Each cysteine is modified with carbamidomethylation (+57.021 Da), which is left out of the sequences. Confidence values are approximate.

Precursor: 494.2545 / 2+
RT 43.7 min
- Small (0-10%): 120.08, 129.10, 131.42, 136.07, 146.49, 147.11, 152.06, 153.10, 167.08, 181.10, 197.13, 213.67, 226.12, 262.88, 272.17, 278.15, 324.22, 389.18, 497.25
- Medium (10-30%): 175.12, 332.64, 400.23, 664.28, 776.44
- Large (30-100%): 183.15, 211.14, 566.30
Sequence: LPIPS(+79.97)PQR
Confidence in the match: 98%
Next best: none found
Chemical formula: C41H71N12O14P
Precursor error: -0.6 ppm
Share of listed intensity explained: 81%
Source protein: Protein HIRA (HIRA, P54198)
Protein positions: 683-690
Species: Homo sapiens
Precursor neutral mass: 986.494 Da
Stretches of unproven order: L1-P2, P4-S5, P6-Q7
Marked peaks: 175.12 -> y1, 183.15 -> a2, 211.14 -> b2, 226.12 -> internal PQ, 324.22 -> b3, 332.64 -> y5++, 389.18 -> y6++, 400.23 -> y3, 566.30 -> y5-H3PO4, 664.28 -> y5, 776.44 -> y7-H3PO4

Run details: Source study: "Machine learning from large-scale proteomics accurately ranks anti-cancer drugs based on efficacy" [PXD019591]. The sample derives from Homo sapiens. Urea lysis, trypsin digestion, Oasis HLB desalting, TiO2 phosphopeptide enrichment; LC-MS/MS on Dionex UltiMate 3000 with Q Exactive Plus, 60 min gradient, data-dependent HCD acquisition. Conditions of this sample: material: cancer cell line. Digestion: trypsin. Spectra from Q Exactive Plus.